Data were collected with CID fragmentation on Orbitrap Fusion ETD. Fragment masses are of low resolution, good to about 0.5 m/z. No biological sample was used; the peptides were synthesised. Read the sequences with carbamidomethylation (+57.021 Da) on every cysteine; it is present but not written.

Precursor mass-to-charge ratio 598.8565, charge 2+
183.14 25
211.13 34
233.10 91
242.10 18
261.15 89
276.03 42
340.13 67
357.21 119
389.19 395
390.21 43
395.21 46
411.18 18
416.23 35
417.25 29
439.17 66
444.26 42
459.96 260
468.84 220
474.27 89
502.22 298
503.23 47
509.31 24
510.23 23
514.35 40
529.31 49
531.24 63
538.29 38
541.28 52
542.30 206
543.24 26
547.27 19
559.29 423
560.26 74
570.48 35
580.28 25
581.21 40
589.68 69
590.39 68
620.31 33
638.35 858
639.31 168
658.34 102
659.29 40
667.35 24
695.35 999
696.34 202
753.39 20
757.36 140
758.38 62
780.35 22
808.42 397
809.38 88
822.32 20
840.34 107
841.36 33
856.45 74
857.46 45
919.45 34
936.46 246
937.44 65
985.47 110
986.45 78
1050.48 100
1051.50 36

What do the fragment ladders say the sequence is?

The 2+ precursor ion, m/z 598.8565, has neutral mass 1195.698 Da.

Here is the y series, read from the C-terminus and starting from water plus a proton (19.018):
y(n) 357.21: +338.19 = an open gap
y(n) 444.26: +87.05 = S
y(n) 638.35: +194.09 = tentatively G + H, or P + P, order unknown
y(n) 695.35: +57.00 = G
y(n) 808.42: +113.07 = L/I
y(n) 936.46: +128.04 = K/Q
Delta mass, final y ion to intact peptide (MH+): 260.25 = tentatively E + M, or F + L/I, or L/I + M(+15.99), or P + Y, order unknown

b series, N-terminal residue first, counted from a proton (1.007):
b2 261.15: +260.14 = tentatively E + M, or F + L/I, or L/I + M(+15.99), or P + Y, order unknown
b3 389.19: +128.04 = K/Q
b4 502.22: +113.03 = L/I
b5 559.29: +57.07 = G
b7 753.39: +194.10 = tentatively G + H, or P + P, order unknown
b8 840.34: +86.95 = S
b9 937.44: +97.10 = P
b10 1050.48: +113.04 = L/I
The last b ion falls 128.22 short of MH+ minus water, which corresponds to K/Q

Reading, N- to C-terminus: {260.14}(K/Q)LG{194.10}SPL(K/Q) (unresolved stretches are given as masses). Each L may be isoleucine.

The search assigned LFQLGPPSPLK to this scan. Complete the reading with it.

260.14 = LF (calculated 260.152)
194.10 = PP (calculated 194.106)
Whole peptide: calculated 1195.696 Da, measured 1195.698.

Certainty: 99%
Interpreted peaks:
233.10	a2
242.10	y2-H2O
261.15	b2
340.13	y3-NH3
357.21	y3
389.19	b3
390.21	b3 isotope
444.26	y4
459.96	y9-H2O^2+
468.84	y9^2+
474.27	a4
502.22	b4
503.23	b4 isotope
531.24	a5
542.30	y10^2+ or b5-NH3
559.29	b5
560.26	b5 isotope
620.31	y6-H2O
638.35	y6
695.35	y7
696.34	y7 isotope
753.39	b7
808.42	y8
809.38	y8 isotope
822.32	b8-H2O
840.34	b8
841.36	b8 isotope
936.46	y9
937.44	b9
1050.48	b10
1051.50	b10 isotope